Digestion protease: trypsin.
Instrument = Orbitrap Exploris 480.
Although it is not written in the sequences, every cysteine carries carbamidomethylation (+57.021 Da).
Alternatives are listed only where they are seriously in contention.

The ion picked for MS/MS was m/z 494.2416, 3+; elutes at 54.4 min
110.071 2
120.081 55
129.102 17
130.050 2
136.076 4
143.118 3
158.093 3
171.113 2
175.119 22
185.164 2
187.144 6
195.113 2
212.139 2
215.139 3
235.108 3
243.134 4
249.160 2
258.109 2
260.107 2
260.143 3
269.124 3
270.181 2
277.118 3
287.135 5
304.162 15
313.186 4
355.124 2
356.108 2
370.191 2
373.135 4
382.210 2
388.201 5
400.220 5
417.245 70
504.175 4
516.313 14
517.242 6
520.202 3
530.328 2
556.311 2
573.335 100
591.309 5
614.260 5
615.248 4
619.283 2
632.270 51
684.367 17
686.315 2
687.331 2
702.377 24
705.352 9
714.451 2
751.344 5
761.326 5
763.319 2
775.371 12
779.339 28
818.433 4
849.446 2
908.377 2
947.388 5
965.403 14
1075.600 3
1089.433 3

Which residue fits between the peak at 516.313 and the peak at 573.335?
The spacing of 57.022 matches glycine (G), whose residue mass is 57.021.

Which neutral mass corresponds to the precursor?
The neutral mass is 1479.703 Da, from (m/z − 1.00728) × 3.

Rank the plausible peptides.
{"KMQEDFEGVLER": "almost certain, 99%"}

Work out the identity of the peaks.
immonium F = 120.081, y1-NH3 = 158.093, y1 = 175.119, internal LE-CO = 215.139, internal LE = 243.134, internal QE = 258.109, internal MQ = 260.107, b2 = 260.143, internal GVL = 270.181, internal FE = 277.118, y2-NH3 = 287.135, y2 = 304.162, internal QED-H2O = 355.124, b3-H2O = 370.191, internal QED = 373.135, b3 = 388.201, y3-NH3 = 400.220, y3 = 417.245, internal MQED = 504.175, y4 = 516.313, b4 = 517.242, internal QEDF = 520.202, y5-NH3 = 556.311, y5 = 573.335, b5-H2O = 614.260, b5-NH3 = 615.248, b5 = 632.270, y6-H2O = 684.367, y6 = 702.377, a6 = 751.344, b6-H2O = 761.326, b6 = 779.339, y7 = 849.446, b7 = 908.377, b8-H2O = 947.388, b8 = 965.403

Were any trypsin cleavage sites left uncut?
Missed cleavages: 1; C-terminal to K1.

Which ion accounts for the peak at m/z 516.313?
For m/z 516.313, the assignment is y4: the last 4 residues (VLER), charge 1+.